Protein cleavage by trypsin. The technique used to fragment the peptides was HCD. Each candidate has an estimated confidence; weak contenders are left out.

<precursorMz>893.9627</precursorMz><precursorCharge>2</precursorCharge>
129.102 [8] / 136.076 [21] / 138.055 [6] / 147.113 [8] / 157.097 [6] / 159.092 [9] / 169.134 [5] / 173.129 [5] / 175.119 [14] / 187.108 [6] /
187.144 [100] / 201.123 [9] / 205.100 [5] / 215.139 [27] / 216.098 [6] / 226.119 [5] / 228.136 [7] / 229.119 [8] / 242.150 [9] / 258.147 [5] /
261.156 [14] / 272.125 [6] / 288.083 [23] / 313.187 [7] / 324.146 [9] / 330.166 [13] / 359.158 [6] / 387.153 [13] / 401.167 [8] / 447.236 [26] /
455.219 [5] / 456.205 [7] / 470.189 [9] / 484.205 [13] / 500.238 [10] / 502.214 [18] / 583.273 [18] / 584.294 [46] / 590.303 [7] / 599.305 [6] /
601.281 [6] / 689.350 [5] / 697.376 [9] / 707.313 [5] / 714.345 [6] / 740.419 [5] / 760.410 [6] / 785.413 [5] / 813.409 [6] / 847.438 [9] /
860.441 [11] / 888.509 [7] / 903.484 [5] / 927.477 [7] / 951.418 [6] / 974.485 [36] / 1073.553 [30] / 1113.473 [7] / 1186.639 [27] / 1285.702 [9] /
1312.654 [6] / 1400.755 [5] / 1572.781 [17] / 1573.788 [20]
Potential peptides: {"TIDGDVLVNYIHWGGK": "99%"}
Mods: none
Formula: C82H123N21O24
Monoisotopic mass: 1785.9050 Da
Explained intensity: 73%
Backbone bonds with an ion: 12 of 15
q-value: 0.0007
Observed mass: 1785.911 Da
Specificity: one end was not made by the enzyme
Residues whose order the peaks leave open: T1-I2, G4-D5
Peak annotations:
187.144 a2
584.294 y5
974.485 y8
1073.553 y9
215.139 b2
1186.639 y10
447.236 y4
288.083 int. DGD
136.076 imm. Y
1573.788 y14 M+1
583.273 b6-H2O
502.214 b5
1572.781 y14
261.156 y3
330.166 b3
387.153 int. DGDV
484.205 b5-H2O
860.441 y7
697.376 y6
201.123 int. ID-CO
324.146 int. HW
1285.702 y11
159.092 imm. W
147.113 y1
401.167 int. IDGD
129.102 y1-H2O
229.119 int. ID
927.477 b9
601.281 b6
272.125 int. GDV
187.108 y2-NH3